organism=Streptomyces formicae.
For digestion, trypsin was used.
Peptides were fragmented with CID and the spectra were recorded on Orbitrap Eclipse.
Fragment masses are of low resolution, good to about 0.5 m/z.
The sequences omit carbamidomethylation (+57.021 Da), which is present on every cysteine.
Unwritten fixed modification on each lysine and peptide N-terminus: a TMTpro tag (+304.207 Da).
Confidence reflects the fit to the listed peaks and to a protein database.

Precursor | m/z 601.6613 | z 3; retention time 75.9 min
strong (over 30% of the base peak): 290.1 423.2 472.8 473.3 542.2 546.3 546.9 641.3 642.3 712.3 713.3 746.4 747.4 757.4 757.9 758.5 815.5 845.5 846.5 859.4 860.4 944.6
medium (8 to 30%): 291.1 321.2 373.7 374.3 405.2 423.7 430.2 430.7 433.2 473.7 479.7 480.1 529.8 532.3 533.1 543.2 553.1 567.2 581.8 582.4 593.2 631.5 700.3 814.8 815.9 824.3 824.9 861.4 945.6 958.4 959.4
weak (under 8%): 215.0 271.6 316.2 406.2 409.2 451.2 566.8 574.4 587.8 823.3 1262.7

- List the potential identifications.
  QVVDVVFAVHDDR
Chance of being right: 0.99

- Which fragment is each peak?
  271.6: y4++, 290.1: y2, 316.2: b3++, 321.2: y5++, 373.7: b4++, 405.2: y3, 406.2: y3 isotope, 430.7: y7++, 433.2: b1, 472.8: b6++, 479.7: y8++, 529.8: y9++, 532.3: b2, 542.2: y4, 543.2: y4 isotope, 546.3: b7++, 581.8: b8++, 631.5: b3 or b9++, 641.3: y5, 700.3: b10++, 712.3: y6, 746.4: b4, 747.4: b4 isotope, 757.9: b11++, 814.8: b12++, 845.5: b5, 846.5: b5 isotope, 859.4: y7, 944.6: b6, 945.6: b6 isotope, 958.4: y8, 959.4: y8 isotope

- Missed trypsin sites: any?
  There are none.

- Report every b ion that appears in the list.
  b1, b2, b3, b4, b5, b6, b7, b8, b10, b11 and b12.

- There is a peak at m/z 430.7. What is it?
  It is y7++ at m/z 430.7: the last 7 residues (FAVHDDR), charge 2+.

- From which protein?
  DNA double-strand break repair Rad50 ATPase (KY5_6483, A0A291QIF9), residues 191 to 203.